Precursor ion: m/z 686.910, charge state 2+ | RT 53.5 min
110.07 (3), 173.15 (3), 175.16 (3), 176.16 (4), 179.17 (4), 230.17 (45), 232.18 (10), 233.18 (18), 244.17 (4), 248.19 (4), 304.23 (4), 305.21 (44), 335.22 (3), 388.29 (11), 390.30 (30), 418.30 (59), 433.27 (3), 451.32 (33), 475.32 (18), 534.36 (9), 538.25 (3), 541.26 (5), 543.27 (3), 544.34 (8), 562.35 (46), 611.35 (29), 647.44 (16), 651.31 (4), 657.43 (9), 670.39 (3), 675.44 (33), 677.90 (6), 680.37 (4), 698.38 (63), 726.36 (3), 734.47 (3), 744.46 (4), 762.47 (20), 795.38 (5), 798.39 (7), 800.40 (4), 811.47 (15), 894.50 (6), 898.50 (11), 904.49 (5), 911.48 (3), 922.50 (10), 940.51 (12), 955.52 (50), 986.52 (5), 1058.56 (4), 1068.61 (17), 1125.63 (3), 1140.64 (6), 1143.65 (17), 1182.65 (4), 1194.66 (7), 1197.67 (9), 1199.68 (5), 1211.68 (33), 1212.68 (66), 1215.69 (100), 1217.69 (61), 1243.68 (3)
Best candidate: (tmtpro)-LGSISC(cam)K(tmtpro) - 99%
PTMs: a TMTpro tag on the N-terminus, carbamidomethylation on C6 and a TMTpro tag on K7; Explained intensity: 51%; Backbone bonds with an ion: 6 of 6; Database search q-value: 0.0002; Protein: Tyrosine--tRNA ligase, cytoplasmic (YARS1, P54577); Species: Homo sapiens; Observed mass: 1371.805 Da; Stretches of unproven order: none
Peak identities: y3 = 698.38; b1 = 418.30; y6 = 955.52; b3 = 562.35; cleaved tag = 305.21; y1 = 451.32; b4 = 675.44; a1 = 390.30; y2 = 611.35; b5 = 762.47; b2 = 475.32; a4 = 647.44; y4 = 811.47; y5 = 898.50; b6 = 922.50; a3 = 534.36; b4-H2O = 657.43; b3-H2O = 544.34; a6 = 894.50; parent-H2O(2+) = 677.90; b6-H2O = 904.49; b5-H2O = 744.46; y3-H2O = 680.37; a5 = 734.47

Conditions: Experimental condition: organism: Homo sapiens; influenza A virus; strain: A549; material: cells; fraction: F13. For digestion, trypsin was used. Fragmentation = HCD.